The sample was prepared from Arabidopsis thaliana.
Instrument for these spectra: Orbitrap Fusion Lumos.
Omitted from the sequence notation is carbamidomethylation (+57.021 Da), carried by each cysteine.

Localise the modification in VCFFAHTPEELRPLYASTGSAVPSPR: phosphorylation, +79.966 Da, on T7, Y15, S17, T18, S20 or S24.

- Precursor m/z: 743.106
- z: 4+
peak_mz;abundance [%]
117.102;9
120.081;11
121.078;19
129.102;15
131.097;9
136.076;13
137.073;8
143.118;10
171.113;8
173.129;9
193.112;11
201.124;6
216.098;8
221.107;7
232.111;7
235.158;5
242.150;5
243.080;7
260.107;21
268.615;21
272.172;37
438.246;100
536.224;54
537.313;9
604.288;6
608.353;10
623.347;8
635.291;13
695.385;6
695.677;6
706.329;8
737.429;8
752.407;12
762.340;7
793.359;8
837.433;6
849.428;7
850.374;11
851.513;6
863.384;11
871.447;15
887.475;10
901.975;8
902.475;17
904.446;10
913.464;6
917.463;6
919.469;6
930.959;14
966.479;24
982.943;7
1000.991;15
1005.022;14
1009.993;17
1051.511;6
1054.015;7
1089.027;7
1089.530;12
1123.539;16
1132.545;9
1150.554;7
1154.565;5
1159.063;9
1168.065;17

S24 is the site: VCFFAHTPEELRPLYASTGSAVPS(+79.97)PR. y4++ at 268.615, y5 at 635.291 and b21++ at 1168.065 will fit S24 but will not fit S20. Localization to S24 is in line with y4++ at 268.615, y5 at 635.291 and b21++ at 1168.065; localization to T18 is not. What is seen for y4++ at 268.615, b17++ at 1009.993 and b21++ at 1168.065 fits S24 and does not fit S17.

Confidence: 99%
Explained peaks:
y2	272.172
y4	536.224
y4++	268.615
y5	635.291
y6	706.329
y7	793.359
y19++	1054.015
b2	260.107
b6	762.340
b7	863.384
b14++	849.428
b15++	930.959
b16++	966.479
b17++	1009.993
b19++	1089.027
b20++	1132.545
b21++	1168.065
y4-H3PO4	438.246
y5-H3PO4	537.313
y6-H3PO4	608.353
y7-H3PO4	695.385
y8-H3PO4	752.407
y19-H3PO4++	1005.022
b17-H2O++	1000.991
b18-H2O++	1051.511
b20-H2O++	1123.539
b21-H2O++	1159.063
a2	232.111
internal-AV-CO	143.118
internal-AV	171.113
internal-GSA	216.098
imm(F)	120.081
imm(Y)	136.076
b19++ iso1	1089.530